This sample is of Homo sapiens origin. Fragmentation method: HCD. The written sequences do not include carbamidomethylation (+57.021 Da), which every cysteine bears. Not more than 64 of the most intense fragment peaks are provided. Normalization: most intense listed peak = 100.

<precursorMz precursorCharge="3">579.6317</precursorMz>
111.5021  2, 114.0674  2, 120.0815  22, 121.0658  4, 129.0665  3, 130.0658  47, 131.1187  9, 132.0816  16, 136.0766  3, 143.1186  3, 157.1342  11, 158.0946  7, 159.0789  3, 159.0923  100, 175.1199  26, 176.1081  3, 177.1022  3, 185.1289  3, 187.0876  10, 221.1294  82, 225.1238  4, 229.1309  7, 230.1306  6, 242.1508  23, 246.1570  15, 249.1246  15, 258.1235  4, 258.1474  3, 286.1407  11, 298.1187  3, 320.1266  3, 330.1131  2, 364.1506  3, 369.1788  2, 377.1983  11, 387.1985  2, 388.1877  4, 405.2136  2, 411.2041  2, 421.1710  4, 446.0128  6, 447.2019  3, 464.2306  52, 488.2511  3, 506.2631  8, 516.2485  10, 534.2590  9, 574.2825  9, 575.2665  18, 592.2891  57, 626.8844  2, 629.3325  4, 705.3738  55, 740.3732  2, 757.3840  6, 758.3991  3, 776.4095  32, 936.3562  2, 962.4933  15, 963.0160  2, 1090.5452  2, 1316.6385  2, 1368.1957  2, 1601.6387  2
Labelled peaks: y1+ +R at 175.1199 | y2+ +A at 246.1570 | y3+ +M at 377.1983 | y4+ +S at 464.2306 | y5+ +Q at 592.2891 | y6+ +I at 705.3738 | y7+ +A at 776.4095 | y8+ +W at 962.4933 | y9+ +Q at 1090.5452 | b2+ +TF at 249.1246 | b3+ +D at 364.1506 | b4+ +G at 421.1710 | b5+ +I at 534.2590 | y1-NH3+ at 158.0946 | y2-NH3+ at 229.1309 | y4-NH3+ at 447.2019 | y5-H2O+ at 574.2825 | y5-NH3+ at 575.2665 | y7-H2O+ at 758.3991 | b5-H2O+ at 516.2485 | b6-H2O+ at 629.3325 | b7-H2O+ at 757.3840 | a2+ at 221.1294 | a5+ at 506.2631 | internal-AI-CO at 157.1342 | internal-AI at 185.1289 | internal-WA-CO at 230.1306 | internal-LQ at 242.1508 | internal-WA at 258.1235 | internal-DGI at 286.1407 | internal-FDG at 320.1266 | F immonium at 120.0815 | W immonium at 159.0923
Shortlist: {"TFDGILQWAIQSMAR": 0.99}
Calculated monoisotopic mass: 1735.8716 Da
Matched intensity: 80%
Bond coverage: 13 of 14
From protein: Autoimmune regulator (AIRE, O43918)
Position in protein: 524-538
Observed mass: 1735.873 Da
Order not shown by the fragments: T1-F2